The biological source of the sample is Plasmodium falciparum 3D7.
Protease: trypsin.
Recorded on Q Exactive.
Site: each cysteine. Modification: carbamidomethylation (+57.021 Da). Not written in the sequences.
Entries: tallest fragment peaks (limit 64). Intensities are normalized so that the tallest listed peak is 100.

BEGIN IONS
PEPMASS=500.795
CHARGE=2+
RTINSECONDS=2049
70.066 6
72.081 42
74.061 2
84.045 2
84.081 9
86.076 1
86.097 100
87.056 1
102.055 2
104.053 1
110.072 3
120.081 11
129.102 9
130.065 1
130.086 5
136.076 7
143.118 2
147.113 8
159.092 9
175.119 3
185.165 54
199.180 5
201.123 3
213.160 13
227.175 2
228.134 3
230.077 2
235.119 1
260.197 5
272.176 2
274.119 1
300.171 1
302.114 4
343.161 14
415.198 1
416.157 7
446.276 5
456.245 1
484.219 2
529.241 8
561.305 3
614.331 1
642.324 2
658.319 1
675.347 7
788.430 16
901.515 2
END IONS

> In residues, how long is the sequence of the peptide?
A total of 8 residues.

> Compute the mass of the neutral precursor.
Neutral mass = 2 × (m/z − 1.00728) = 999.575 Da.

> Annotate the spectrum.
72.08 -> imm V, 84.08 -> imm K-NH3, 86.10 -> imm L/I, 87.06 -> imm N, 129.10 -> y1-H2O, 130.09 -> y1-NH3, 147.11 -> y1, 159.09 -> imm W, 185.17 -> a2, 199.18 -> internal-II-CO, 213.16 -> b2, 227.18 -> internal-II, 228.13 -> internal-IN, 230.08 -> internal-ND, 260.20 -> y2, 272.18 -> internal-WI-CO, 274.12 -> internal-DW-CO, 300.17 -> internal-WI, 302.11 -> internal-DW, 343.16 -> internal-IND, 415.20 -> internal-DWI, 416.16 -> internal-NDW, 446.28 -> y3, 456.25 -> internal-IIND, 529.24 -> internal-INDW, 561.31 -> y4, 658.32 -> y5-NH3, 675.35 -> y5, 788.43 -> y6, 901.52 -> y7

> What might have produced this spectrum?
VIINDWIK
P(correct): 99%
Could also be: none close

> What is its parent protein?
Nucleolar GTP-binding protein 2 (PF3D7_1423000, Q8ILM2), residues 448 to 455.